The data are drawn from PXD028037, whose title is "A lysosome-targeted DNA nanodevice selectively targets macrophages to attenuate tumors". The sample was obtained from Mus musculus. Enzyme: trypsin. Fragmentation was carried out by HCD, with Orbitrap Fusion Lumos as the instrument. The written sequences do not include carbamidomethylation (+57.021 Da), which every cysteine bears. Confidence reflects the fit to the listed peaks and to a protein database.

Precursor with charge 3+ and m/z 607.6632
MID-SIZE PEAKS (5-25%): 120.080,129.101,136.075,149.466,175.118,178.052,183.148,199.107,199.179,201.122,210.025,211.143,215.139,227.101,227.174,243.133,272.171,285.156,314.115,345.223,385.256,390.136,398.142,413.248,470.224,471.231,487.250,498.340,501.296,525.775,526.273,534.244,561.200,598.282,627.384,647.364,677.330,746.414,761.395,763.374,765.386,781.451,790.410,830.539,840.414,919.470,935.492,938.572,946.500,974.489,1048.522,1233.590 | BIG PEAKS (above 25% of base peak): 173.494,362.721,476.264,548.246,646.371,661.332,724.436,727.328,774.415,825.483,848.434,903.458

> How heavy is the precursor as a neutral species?
1819.968 Da = 3 × (m/z − 1.00728).

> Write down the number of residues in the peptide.
17 residues long.

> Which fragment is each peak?
y6 724.436, y6^2 362.721, y7 825.483, a2 129.101, y4 498.340, y5 627.384, y1 175.118, y2 272.171, y3 385.256, internal PLSGD 470.224, internal PLSGDQ 598.282, y7^2 413.248, y8 938.572

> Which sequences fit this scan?
- GVPLSGDQEITPELLPR [99%]
Likely interfering peptide: RFDEILEASDGIMVAR (3+), giving y3 345.223, y4 476.264, b4 548.246, y6 646.371, b5 661.332, y7 761.395, b6 774.415, y8 848.434, b7 903.458, y9 919.470, b8 974.489